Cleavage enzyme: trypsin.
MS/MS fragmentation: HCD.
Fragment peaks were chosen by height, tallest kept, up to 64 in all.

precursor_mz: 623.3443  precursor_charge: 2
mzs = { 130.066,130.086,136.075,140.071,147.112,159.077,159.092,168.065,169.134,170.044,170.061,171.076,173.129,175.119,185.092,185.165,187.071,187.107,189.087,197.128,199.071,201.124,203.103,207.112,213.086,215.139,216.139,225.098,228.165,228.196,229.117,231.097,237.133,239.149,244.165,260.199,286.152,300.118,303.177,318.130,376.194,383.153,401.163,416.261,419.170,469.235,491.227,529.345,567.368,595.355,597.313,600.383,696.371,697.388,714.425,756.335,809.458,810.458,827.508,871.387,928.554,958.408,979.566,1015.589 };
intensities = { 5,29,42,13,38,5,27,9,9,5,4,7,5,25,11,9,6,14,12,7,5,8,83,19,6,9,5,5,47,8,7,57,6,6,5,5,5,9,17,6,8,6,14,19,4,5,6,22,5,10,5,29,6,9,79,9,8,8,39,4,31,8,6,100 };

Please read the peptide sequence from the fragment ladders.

Given a precursor m/z of 623.3443 and a charge of 2+, the neutral mass equals 1244.674 Da.

y series, reading in from the C-terminus, initial value water plus a proton (19.018):
y1 175.119: +156.101 = R
y2 303.177: +128.058 = Q
y3 416.261: +113.084 = L/I
y4 529.345: +113.084 = L/I
y5 600.383: +71.038 = A
y6 714.425: +114.042 = N
y7 827.508: +113.083 = L/I
y8 928.554: +101.046 = T
y9 1015.589: +87.035 = S
Going from the last y ion to the whole peptide (MH+): 230.09 = tentatively E + T, or M + V, order unknown

From the N-terminus, the b series, with one proton (1.007) as its origin:
b2 231.097: +230.090 = tentatively E + T, or M + V, order unknown
b3 318.130: +87.033 = S

That gives (230.090 Da)STLNALLQR; these steps do not settle the rest. L = Leu or Ile.

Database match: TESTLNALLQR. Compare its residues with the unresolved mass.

The gap of 230.090 is TE, calculated 230.090.
The peptide's calculated mass is 1244.672 Da.

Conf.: 99%
Assignments:
171.08	int(ST-18)
175.12	y1
189.09	int(ST)
197.13	int(TL-18)
203.10	a2
213.09	b2-18
215.14	int(TL)
231.10	b2
286.15	y2-17
300.12	b3-18
303.18	y2
318.13	b3
401.16	b4-18
416.26	y3
529.35	y4
600.38	y5
714.43	y6
827.51	y7
928.55	y8
1015.59	y9